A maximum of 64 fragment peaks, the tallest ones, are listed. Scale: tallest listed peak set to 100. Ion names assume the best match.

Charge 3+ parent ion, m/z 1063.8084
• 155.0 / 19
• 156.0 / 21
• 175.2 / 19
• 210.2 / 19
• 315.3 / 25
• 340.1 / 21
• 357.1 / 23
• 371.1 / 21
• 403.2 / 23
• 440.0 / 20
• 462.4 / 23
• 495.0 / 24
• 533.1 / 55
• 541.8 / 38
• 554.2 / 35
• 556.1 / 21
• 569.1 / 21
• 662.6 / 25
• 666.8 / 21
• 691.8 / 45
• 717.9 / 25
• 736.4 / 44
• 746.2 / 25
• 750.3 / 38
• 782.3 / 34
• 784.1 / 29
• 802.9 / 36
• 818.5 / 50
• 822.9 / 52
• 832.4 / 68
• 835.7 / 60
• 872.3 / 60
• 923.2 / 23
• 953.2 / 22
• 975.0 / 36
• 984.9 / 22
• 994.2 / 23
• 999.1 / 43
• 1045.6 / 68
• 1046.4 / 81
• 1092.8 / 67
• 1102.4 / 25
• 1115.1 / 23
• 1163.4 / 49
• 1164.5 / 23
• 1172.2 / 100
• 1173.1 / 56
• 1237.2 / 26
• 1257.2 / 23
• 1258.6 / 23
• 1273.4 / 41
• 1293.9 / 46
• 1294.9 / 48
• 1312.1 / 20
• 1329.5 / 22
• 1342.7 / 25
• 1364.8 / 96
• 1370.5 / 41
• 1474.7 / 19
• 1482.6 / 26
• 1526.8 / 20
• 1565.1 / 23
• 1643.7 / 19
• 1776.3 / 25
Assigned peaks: 403.2 (y3+) | 818.5 (y7+) | 1163.4 (y10+) | 1172.2 (y22++) | 1293.9 (y24++) | 1329.5 (y25++) | 1364.8 (y26++) | 315.3 (b3+) | 533.1 (b5+) | 1164.5 (y10+ isotope)
Assignment: NEAM(+15.99)AANEPEVNVAAAEVEADDDNEGDKKK (probable, 90%)
Monoisotopic mass: 3188.4052 Da
Error: -0.6 ppm
Explained intensity: 22%
Cleavages seen: 8 of 29
Precursor neutral mass: 3188.403 Da
Residues the ladder does not order: N1-A3, N7-E8, P9-A20, N24-D27

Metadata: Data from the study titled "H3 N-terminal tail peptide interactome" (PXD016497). Sample origin: Xenopus laevis. Sample conditions: material: egg extract; extract: biotinylated H3.3 N-terminal tail peptide pull-down, streptavidin beads. Peptides were generated by digestion with trypsin. Fragment spectra were generated by HCD and measured on Orbitrap Fusion. Fragment masses are of low resolution, good to about 0.5 m/z.